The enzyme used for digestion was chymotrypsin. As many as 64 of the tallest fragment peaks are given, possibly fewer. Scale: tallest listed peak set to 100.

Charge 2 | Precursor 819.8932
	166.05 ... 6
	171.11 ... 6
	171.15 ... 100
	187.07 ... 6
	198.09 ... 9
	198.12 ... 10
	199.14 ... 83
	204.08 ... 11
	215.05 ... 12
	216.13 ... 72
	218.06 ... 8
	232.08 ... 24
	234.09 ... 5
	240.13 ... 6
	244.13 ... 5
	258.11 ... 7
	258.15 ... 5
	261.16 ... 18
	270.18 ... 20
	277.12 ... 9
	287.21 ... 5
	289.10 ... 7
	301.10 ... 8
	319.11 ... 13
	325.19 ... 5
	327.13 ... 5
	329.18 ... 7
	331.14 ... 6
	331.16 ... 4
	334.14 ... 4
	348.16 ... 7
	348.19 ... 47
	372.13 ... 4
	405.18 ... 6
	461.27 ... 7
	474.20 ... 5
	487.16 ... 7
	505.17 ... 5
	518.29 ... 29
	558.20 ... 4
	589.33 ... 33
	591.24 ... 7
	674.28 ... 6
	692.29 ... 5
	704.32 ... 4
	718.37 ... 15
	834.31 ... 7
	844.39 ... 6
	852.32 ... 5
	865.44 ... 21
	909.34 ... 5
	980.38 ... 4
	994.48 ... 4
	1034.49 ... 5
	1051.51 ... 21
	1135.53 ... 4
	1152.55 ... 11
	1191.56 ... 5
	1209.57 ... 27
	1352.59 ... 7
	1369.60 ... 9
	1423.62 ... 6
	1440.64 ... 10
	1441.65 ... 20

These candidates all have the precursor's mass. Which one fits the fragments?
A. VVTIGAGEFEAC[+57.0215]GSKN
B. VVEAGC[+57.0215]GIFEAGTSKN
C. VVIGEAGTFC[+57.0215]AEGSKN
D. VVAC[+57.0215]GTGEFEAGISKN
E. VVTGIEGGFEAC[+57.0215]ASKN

D, VVAC[+57.0215]GTGEFEAGISKN. How many b and y ions match? 4 for A, 4 for B, 5 for C, 15 for D and 4 for E.

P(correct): 0.99
Ion assignments: y2 at 261.16 | y3 at 348.19 | y4 at 461.27 | y5 at 518.29 | y6 at 589.33 | y7 at 718.37 | y8 at 865.44 | y9 at 994.48 | y10 at 1051.51 | y11 at 1152.55 | y12 at 1209.57 | y13 at 1369.60 | y14 at 1440.64 | b2 at 199.14 | b3 at 270.18 | y2-17 at 244.13 | y3-17 at 331.16 | y10-17 at 1034.49 | y11-17 at 1135.53 | y12-18 at 1191.56 | y13-17 at 1352.59 | y14-17 at 1423.62 | a2 at 171.15 | internal-VA at 171.11 | internal-GE at 187.07 | internal-SK-18 at 198.12 | internal-AC[+57.0215]-28 at 204.08 | internal-SK at 216.13 | internal-C[+57.0215]G at 218.06 | internal-AC[+57.0215] at 232.08 | internal-GIS-18 at 240.13 | internal-EAG at 258.11 | internal-GIS at 258.15 | internal-EF at 277.12 | internal-AC[+57.0215]G at 289.10 | internal-C[+57.0215]GT-18 at 301.10 | internal-C[+57.0215]GT at 319.11 | internal-AGIS at 329.18 | internal-VAC[+57.0215] at 331.14 | internal-GEF at 334.14 | internal-FEA at 348.16 | internal-FEAG at 405.18